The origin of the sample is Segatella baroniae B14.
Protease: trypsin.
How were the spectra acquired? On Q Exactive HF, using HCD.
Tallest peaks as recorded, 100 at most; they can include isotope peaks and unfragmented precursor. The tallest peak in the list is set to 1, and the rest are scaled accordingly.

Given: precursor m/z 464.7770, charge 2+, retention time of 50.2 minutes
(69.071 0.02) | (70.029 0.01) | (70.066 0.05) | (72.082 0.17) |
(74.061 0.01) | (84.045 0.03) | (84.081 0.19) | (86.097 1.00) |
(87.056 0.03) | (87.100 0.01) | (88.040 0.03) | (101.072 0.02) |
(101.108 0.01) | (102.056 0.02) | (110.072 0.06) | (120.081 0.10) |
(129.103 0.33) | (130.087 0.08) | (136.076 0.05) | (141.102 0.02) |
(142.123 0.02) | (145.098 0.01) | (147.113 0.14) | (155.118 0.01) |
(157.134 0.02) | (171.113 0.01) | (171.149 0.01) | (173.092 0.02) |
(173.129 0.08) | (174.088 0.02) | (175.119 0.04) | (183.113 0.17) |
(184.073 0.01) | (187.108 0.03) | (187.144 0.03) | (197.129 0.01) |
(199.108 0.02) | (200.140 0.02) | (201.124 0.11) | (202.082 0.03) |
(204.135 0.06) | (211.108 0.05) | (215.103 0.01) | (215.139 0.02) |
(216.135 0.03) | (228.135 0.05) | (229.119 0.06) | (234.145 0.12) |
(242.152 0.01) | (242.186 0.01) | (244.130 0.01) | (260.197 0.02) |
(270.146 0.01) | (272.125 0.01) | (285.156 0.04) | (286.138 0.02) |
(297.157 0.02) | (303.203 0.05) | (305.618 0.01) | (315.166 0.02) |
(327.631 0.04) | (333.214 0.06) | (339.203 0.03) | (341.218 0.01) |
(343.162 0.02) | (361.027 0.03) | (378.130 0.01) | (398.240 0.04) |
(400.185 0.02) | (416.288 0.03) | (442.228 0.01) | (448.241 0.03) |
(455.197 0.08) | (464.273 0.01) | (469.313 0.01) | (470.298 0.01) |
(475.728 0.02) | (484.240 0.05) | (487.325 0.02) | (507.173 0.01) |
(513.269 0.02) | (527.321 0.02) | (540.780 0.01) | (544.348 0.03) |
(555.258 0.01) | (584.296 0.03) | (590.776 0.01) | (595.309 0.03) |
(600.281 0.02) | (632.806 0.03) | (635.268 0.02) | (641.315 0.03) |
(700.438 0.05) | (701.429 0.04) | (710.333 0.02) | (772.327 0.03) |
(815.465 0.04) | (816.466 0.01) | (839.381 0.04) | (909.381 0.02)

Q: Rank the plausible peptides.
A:
1. LDGVQLVGK 0.99

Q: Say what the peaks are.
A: y1 (147.113), y2 (204.135), y3 (303.203), y4 (416.288), y5 (544.348), y7 (700.438), y8 (815.465), b2 (229.119), b3 (286.138), b5 (513.269), y1-H2O (129.103), y1-NH3 (130.087), y2-NH3 (187.108), y5-NH3 (527.321), b2-H2O (211.108), a2 (201.124), internal-QL (242.152), internal-DGV (272.125), internal-GVQ (285.156), internal-VQL (341.218), internal-GVQL (398.240), internal-DGVQ (400.185), Imm-V (72.082), Imm-Q-NH3 (84.045), Imm-K-NH3 (84.081), Imm-L/I (86.097), Imm-D (88.040), Imm-Q (101.072), Imm-K (101.108), Imm-L/I M+1 (87.100), y8 M+1 (816.466)
Further peaks fit a co-eluting peptide: LNSLKEDFDVSK (3+, m/z 465.58): b2 (228.135), y2 (234.145), b3 (315.166), y3 (333.214), y4 (448.241), y5 (595.309), y6 (710.333), y7 (839.381)